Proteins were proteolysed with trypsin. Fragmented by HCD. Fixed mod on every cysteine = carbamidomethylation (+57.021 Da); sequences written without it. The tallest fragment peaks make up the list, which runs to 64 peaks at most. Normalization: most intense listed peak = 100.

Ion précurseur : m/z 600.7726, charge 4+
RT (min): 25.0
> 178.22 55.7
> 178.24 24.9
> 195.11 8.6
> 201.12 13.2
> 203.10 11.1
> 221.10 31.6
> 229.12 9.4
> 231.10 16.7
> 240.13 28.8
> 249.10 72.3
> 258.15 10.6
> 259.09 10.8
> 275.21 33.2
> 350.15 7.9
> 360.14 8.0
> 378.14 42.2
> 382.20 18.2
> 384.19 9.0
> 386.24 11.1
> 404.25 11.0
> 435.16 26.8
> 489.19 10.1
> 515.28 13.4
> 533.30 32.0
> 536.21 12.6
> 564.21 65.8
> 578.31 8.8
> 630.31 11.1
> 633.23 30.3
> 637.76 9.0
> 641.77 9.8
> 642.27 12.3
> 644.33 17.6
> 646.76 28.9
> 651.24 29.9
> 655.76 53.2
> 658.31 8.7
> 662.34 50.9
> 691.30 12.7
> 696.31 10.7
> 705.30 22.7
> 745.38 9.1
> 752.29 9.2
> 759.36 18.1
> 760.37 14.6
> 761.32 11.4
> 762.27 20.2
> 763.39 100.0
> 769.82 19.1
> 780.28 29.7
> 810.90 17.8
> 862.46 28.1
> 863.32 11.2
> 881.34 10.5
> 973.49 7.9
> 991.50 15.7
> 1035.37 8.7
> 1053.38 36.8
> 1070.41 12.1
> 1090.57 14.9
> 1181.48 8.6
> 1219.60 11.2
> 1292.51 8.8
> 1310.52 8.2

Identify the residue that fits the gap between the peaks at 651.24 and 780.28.
The match is glutamate (E): gap 129.04, residue mass 129.04.

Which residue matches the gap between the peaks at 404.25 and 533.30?
The separation is 129.05, consistent with glutamate (E) at residue mass 129.04.

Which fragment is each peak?
275.21 y2 +KK | 404.25 y3 +E | 533.30 y4 +E | 662.34 y5 +E | 763.39 y6 +T | 382.20 y6++ | 862.46 y7 +V | 991.50 y8 +E | 1090.57 y9 +V | 1219.60 y10 +E | 810.90 y14++ | 249.10 b2 +[-17.0265]-QH | 378.14 b3 +E | 435.16 b4 +G | 564.21 b5 +E | 651.24 b6 +S | 780.28 b7 +E | 881.34 b8 +T | 1053.38 b10 +GD | 1181.48 b11 +K | 1310.52 b12 +E | 655.76 b12++ | 705.30 b13++ +V | 769.82 b14++ +E | 386.24 y3-H2O | 515.28 y4-H2O | 258.15 y4-H2O++ | 644.33 y5-H2O | 745.38 y6-H2O | 973.49 y8-H2O | 633.23 b6-H2O | 762.27 b7-H2O | 863.32 b8-H2O | 1035.37 b10-H2O | 1292.51 b12-H2O | 646.76 b12-H2O++ | 221.10 a2 | 350.15 a3 | 536.21 a5 | 752.29 a7 | 201.12 VT internal | 203.10 ET-CO internal | 229.12 EV internal | 231.10 ET internal | 259.09 EE internal | 360.14 TEE internal | 489.19 TEEE internal

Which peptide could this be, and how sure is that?
[-17.0265]-QHEGESETGDKEVEVTEEEKK (0.99)